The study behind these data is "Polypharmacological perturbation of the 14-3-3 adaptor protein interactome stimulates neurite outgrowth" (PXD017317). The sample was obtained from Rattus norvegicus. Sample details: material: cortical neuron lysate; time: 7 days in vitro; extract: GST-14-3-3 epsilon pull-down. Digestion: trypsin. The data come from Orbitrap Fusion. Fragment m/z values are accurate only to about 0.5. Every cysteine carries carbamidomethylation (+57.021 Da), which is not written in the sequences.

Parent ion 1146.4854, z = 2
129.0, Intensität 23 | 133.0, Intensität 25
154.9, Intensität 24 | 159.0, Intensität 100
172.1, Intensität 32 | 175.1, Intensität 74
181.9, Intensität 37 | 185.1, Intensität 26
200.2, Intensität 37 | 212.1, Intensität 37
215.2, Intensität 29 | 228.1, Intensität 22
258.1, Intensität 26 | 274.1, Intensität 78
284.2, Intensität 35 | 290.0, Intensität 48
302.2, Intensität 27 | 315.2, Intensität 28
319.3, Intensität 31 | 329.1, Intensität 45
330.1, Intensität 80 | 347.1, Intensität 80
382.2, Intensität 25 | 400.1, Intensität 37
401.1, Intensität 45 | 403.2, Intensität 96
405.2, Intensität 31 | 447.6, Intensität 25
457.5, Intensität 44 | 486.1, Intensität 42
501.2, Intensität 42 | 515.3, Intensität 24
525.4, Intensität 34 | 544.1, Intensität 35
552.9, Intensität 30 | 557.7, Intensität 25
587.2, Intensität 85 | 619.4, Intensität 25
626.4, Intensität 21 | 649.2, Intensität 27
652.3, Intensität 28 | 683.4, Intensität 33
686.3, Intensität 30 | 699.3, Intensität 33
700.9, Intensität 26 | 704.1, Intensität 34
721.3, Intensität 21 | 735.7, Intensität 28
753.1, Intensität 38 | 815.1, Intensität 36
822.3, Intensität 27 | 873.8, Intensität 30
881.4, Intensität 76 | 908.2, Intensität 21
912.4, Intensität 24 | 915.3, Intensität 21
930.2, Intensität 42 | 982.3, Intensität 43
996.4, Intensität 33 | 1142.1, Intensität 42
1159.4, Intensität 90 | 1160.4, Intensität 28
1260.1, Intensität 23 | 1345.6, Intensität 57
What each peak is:
ion	m/z
y1	175.1
y2	274.1
y3	403.2
y5	649.2
y7	881.4
y8	996.4
y9	1159.4
y10	1345.6
b2	200.2
b3	347.1
b3-H2O	329.1
b3-NH3	330.1
b4-H2O	400.1
b4-NH3	401.1
b5-NH3	587.2
b6-NH3	686.3
a2	172.1
a3	319.3
immonium W	159.0
y9 13C	1160.4
Candidates:
#1 QAFAWVDEWYDMTMDEVR (high)
Molecular formula: C103H142N24O32S2; Mass error: -4.4 ppm; Intensity explained: 46%; Bond coverage: 10 of 17; Precursor neutral mass: 2290.956 Da; Stretches of unproven order: Q1-A2, A4-E8, M12-T13, M14-D15